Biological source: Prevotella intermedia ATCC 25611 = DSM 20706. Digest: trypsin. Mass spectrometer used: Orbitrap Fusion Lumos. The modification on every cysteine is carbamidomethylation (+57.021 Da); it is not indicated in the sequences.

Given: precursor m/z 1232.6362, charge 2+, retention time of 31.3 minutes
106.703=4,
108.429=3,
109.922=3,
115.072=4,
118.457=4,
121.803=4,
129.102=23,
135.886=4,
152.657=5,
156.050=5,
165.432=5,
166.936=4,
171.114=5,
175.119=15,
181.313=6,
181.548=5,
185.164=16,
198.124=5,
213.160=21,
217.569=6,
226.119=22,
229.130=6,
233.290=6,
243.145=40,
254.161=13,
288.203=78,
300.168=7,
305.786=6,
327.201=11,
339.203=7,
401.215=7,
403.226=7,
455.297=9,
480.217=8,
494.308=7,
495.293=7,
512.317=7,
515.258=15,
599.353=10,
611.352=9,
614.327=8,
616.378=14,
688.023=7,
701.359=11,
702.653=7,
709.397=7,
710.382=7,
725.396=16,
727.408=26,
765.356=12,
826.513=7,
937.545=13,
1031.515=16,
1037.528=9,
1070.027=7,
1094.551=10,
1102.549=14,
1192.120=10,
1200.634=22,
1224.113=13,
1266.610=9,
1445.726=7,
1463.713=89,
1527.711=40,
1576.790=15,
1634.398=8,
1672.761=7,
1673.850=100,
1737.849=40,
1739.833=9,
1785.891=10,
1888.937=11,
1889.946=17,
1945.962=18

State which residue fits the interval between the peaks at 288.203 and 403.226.
Gap of 115.023 observed, consistent with residue mass 115.027 for aspartate (D).

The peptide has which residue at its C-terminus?
Arginine, written R.

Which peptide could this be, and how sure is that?
VINKGSQPLPTYATTQSAGM(ox)DLR (prob. 90%)

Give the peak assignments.
175.119 y1
185.164 a2
213.160 b2
288.203 y2
300.168 internal-NKG
327.201 b3
339.203 internal-QPL
401.215 internal-KGSQ
403.226 y3
455.297 b4
494.308 b5-H2O
495.293 b5-NH3
512.317 b5
599.353 b6
614.327 y6-CH4SO
701.359 y7-CH4SO
709.397 b7-H2O
710.382 b7-NH3
727.408 b7
765.356 y7
937.545 b9
1031.515 b20++
1102.549 y11-CH4SO
1200.634 parent-CH4SO++
1224.113 parent-NH3++
1463.713 y14-CH4SO
1527.711 y14
1576.790 y15-CH4SO
1673.850 y16-CH4SO
1737.849 y16
1888.937 y18-CH4SO
1889.946 y18-CH4SO isotope
1945.962 y19-CH4SO